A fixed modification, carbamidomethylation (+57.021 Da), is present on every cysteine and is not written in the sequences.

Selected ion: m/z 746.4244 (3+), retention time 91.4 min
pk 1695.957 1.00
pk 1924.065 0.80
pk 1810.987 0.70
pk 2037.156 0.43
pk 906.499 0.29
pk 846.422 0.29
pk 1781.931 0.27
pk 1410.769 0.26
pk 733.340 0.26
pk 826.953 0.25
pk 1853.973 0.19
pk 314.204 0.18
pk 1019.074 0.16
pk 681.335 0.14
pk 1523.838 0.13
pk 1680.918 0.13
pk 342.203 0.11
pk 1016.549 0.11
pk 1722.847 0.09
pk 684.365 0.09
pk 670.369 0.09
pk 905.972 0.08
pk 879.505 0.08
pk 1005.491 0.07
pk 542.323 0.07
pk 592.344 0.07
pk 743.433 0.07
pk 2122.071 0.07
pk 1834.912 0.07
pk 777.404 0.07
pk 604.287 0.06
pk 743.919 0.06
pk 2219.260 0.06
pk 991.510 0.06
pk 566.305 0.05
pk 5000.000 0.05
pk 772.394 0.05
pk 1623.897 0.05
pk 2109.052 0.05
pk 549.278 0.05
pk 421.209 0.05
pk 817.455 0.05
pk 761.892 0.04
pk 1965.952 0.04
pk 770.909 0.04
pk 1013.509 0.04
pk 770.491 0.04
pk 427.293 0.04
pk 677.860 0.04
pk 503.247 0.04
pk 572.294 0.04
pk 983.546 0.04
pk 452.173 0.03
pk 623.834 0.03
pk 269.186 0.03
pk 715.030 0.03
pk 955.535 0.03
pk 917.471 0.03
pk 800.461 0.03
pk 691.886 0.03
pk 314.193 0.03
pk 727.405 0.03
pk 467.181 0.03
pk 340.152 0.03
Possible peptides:
1. SLLLDPLNELIHHINTVAPK | high
Chemical formula: C102H169N27O29
Theoretical neutral mass: 2236.2580 Da
Share of listed intensity explained: 45%
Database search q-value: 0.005
Neutral mass: 2236.251 Da
Stretches of unproven order: S1-L2, P6-H12, H13-K20
Explained peaks:
pk 1695.957 1.00 = y15
pk 1924.065 0.80 = y17
pk 1810.987 0.70 = y16
pk 2037.156 0.43 = y18
pk 906.499 0.29 = n/a
pk 846.422 0.29 = n/a
pk 1781.931 0.27 = n/a
pk 1410.769 0.26 = n/a
pk 733.340 0.26 = n/a
pk 826.953 0.25 = n/a
pk 1853.973 0.19 = n/a
pk 314.204 0.18 = b3
pk 1019.074 0.16 = y18^2
pk 681.335 0.14 = n/a
pk 1523.838 0.13 = n/a
pk 1680.918 0.13 = n/a
pk 342.203 0.11 = int LLD
pk 1016.549 0.11 = n/a
pk 1722.847 0.09 = n/a
pk 684.365 0.09 = n/a
pk 670.369 0.09 = n/a
pk 905.972 0.08 = n/a
pk 879.505 0.08 = y8
pk 1005.491 0.07 = n/a
pk 542.323 0.07 = b5
pk 592.344 0.07 = n/a
pk 743.433 0.07 = n/a
pk 2122.071 0.07 = n/a
pk 1834.912 0.07 = n/a
pk 777.404 0.07 = n/a
pk 604.287 0.06 = n/a
pk 743.919 0.06 = n/a
pk 2219.260 0.06 = n/a
pk 991.510 0.06 = n/a
pk 566.305 0.05 = n/a
pk 5000.000 0.05 = n/a
pk 772.394 0.05 = n/a
pk 1623.897 0.05 = n/a
pk 2109.052 0.05 = n/a
pk 549.278 0.05 = n/a
pk 421.209 0.05 = n/a
pk 817.455 0.05 = n/a
pk 761.892 0.04 = n/a
pk 1965.952 0.04 = n/a
pk 770.909 0.04 = n/a
pk 1013.509 0.04 = n/a
pk 770.491 0.04 = n/a
pk 427.293 0.04 = b4
pk 677.860 0.04 = n/a
pk 503.247 0.04 = n/a
pk 572.294 0.04 = n/a
pk 983.546 0.04 = n/a
pk 452.173 0.03 = n/a
pk 623.834 0.03 = n/a
pk 269.186 0.03 = n/a
pk 715.030 0.03 = n/a
pk 955.535 0.03 = n/a
pk 917.471 0.03 = n/a
pk 800.461 0.03 = n/a
pk 691.886 0.03 = n/a
pk 314.193 0.03 = n/a
pk 727.405 0.03 = n/a
pk 467.181 0.03 = n/a
pk 340.152 0.03 = n/a

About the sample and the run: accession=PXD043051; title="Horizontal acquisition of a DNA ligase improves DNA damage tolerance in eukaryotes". Sample organism: Adineta vaga. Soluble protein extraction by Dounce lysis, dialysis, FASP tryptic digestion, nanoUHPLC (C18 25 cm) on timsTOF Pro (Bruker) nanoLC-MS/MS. Experimental condition: material: whole animal soluble protein extract. Proteolysis was carried out with trypsin. Measurements were performed with timsTOF Pro as the instrument.